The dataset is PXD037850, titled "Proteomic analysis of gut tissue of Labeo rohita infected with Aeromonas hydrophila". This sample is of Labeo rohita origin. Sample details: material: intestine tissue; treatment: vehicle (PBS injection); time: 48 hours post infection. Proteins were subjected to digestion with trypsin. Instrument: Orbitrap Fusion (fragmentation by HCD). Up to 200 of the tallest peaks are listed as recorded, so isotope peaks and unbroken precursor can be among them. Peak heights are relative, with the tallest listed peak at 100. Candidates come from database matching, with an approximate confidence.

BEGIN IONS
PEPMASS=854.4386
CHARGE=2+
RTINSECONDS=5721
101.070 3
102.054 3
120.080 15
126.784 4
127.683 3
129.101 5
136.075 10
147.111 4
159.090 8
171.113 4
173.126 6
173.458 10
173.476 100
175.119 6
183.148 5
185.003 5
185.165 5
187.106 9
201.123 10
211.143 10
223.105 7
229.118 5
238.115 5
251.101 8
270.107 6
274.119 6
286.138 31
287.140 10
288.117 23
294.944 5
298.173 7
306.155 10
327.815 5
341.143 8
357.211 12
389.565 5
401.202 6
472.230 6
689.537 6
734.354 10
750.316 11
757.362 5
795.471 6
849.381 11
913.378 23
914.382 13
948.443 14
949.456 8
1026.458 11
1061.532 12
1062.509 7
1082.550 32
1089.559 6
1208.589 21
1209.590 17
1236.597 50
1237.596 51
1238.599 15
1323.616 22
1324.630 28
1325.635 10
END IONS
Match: TADIVFLVDGSMNLGR (near certain)
PTMs: none
Calculated monoisotopic mass: 1706.8662 Da
Error: -2.1 ppm
Intensity explained: 18%
Bonds covered: 8 of 15
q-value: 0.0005
Residues the ladder does not order: T1-D3, G10-G15
Interpreted peaks:
mz,ion
288.117,b3
1208.589,y11
1209.590,y11+i
120.080,F immonium
948.443,y9
1061.532,y10
849.381,y8
734.354,y7
401.202,b4
175.119,y1
270.107,b3-H2O